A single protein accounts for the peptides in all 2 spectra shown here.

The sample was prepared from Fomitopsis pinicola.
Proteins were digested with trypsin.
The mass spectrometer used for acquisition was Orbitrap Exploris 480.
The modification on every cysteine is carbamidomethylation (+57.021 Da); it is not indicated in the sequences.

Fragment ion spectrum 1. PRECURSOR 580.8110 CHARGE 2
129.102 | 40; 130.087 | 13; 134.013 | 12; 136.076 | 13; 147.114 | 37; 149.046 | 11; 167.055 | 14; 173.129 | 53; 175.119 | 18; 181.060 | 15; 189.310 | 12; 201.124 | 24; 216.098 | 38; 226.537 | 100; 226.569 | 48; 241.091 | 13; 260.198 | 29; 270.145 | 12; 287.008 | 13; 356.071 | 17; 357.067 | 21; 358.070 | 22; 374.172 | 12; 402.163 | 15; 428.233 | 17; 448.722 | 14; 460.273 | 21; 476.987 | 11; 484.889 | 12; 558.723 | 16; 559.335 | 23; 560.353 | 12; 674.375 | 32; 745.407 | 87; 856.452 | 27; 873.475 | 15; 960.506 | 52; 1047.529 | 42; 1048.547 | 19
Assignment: LSSQADVAEIK (0.99)
Assigned peaks: y1 147.11; y2 260.20; y4 460.27; y5 559.34; y6 674.38; y7 745.41; y8 873.48; y9 960.51; y10 1047.53; b2 201.12; y1-H2O 129.10; y1-NH3 130.09; y8-NH3 856.45; y8-H2O++ 428.23; b3-H2O 270.15; a2 173.13; internal-SQ 216.10; internal-SSQA 374.17; internal-SQAD 402.16

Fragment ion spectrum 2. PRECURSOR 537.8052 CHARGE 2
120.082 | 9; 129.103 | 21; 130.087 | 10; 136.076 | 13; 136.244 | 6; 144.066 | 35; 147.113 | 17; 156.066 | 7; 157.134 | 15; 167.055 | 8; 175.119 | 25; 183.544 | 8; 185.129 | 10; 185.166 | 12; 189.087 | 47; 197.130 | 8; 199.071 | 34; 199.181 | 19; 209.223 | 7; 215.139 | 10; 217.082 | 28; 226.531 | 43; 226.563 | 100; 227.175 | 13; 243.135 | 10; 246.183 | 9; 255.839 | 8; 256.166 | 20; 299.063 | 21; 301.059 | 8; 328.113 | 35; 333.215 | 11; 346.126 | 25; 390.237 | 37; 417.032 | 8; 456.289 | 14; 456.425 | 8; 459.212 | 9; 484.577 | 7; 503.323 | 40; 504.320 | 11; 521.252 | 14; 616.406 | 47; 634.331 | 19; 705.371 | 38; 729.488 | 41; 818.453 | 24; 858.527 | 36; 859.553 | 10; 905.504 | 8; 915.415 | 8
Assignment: DTELLIGSVK (0.99)
Assigned peaks: y1 147.11; y2 246.18; y3 333.22; y4 390.24; y5 503.32; y6 616.41; y7 729.49; y8 858.53; b2 217.08; b3 346.13; b4 459.21; y1-H2O 129.10; y1-NH3 130.09; b2-H2O 199.07; b3-H2O 328.11; a2 189.09; internal-LL-CO 199.18; internal-EL-CO 215.14; internal-LL 227.18; internal-EL 243.14

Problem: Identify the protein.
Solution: Polyketide synthase (FOMPIDRAFT_55309, S8DP68, Fomitopsis schrenkii).